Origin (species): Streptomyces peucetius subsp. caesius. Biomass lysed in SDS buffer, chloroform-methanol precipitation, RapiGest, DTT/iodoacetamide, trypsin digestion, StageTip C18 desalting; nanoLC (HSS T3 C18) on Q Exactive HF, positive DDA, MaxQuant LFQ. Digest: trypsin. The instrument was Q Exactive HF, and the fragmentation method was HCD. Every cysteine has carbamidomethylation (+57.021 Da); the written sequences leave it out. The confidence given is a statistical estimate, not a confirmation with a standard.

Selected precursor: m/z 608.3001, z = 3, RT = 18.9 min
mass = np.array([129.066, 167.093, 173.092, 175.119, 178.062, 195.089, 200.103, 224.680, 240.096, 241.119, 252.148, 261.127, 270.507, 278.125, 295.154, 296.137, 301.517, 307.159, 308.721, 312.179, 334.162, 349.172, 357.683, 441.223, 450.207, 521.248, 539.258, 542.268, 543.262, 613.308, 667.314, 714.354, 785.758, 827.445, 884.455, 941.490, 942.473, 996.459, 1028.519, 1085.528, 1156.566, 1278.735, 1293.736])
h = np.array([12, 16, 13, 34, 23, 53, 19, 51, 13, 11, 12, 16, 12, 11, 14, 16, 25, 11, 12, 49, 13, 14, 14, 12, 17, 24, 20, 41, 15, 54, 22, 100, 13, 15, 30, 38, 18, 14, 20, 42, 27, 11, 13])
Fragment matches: 129.066 [int AG], 167.093 [a(2)], 173.092 [int TA], 175.119 [y(1)], 195.089 [b(2)], 200.103 [int AQ], 261.127 [b(6)-H2O^2], 278.125 [b(3)-H2O], 295.154 [y(2)-NH3], 296.137 [b(3)], 307.159 [y(5)^2], 312.179 [y(2)], 334.162 [b(7)^2], 349.172 [y(6)-NH3^2], 357.683 [y(6)^2], 441.223 [y(3)], 450.207 [b(5)-H2O], 521.248 [b(6)-H2O], 539.258 [b(6)], 542.268 [y(4)], 543.262 [y(11)^2], 613.308 [y(5)], 667.314 [b(7)], 714.354 [y(6)], 827.445 [y(7)], 884.455 [y(8)], 941.490 [y(9)], 996.459 [b(12)], 1028.519 [y(10)], 1085.528 [y(11)], 1156.566 [y(12)]
Shortlist:
- GHTATAQAGSGGLTATEHR | secure, 99%
Formula: C73H119N27O28
Explained intensity: 79%
Protein match: Insulinase family protein (OGH68_27895, A0ABY6ID21)
Residues: 2-20
Residues the ladder does not order: G1-H2, A4-A6